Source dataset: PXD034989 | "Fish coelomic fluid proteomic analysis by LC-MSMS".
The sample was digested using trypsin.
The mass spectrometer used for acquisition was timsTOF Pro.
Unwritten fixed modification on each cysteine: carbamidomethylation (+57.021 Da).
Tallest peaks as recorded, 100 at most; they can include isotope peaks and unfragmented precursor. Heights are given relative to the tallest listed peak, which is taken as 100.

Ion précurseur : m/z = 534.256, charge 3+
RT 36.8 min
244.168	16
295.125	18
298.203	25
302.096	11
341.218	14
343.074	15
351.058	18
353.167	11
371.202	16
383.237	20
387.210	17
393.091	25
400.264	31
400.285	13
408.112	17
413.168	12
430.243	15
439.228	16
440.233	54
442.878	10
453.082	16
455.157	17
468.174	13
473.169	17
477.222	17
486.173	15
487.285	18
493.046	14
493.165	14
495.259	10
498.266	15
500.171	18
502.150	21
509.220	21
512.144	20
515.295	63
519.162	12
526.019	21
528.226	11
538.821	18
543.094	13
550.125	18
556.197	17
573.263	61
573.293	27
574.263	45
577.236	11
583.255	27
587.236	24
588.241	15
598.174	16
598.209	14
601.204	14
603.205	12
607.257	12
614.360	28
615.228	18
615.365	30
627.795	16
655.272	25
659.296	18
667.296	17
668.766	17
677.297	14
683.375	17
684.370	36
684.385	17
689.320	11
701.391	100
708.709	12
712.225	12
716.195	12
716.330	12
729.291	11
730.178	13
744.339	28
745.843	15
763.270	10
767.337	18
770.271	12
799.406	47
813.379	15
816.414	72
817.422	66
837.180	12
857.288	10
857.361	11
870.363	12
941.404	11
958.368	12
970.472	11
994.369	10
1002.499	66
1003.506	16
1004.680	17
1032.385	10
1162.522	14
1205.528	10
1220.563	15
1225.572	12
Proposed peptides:
1. LGPNGCWDSVDRPK [0.99]
Chemical formula: C68H105N21O22S
Share of listed intensity explained: 39%
Cleavages seen: 10 of 13
Protein match: Peptidoglycan recognition protein 2 (LOC116042871, A0A8D0DH17)
Position in protein: 173-186
Observed mass: 1599.746 Da
Order not shown by the fragments: G2-P3, N4-G5, P13-K14
Assignments: 244.168 (y2), 371.202 (VDR internal), 383.237 (y3-NH3), 400.264 (y3), 439.228 (b5), 498.266 (y4-NH3), 515.295 (y4), 519.162 (GCWD internal), 573.263 (y9-NH3++), 614.360 (y5), 615.228 (PNGCW internal), 667.296 (y11++), 683.375 (y6-H2O), 684.370 (y6-NH3), 701.391 (y6), 744.339 (y13++), 767.337 (b7-H2O), 799.406 (y7-NH3), 816.414 (y7), 817.422 (y7 M+1), 1002.499 (y8), 1003.506 (y8 M+1), 1162.522 (y9)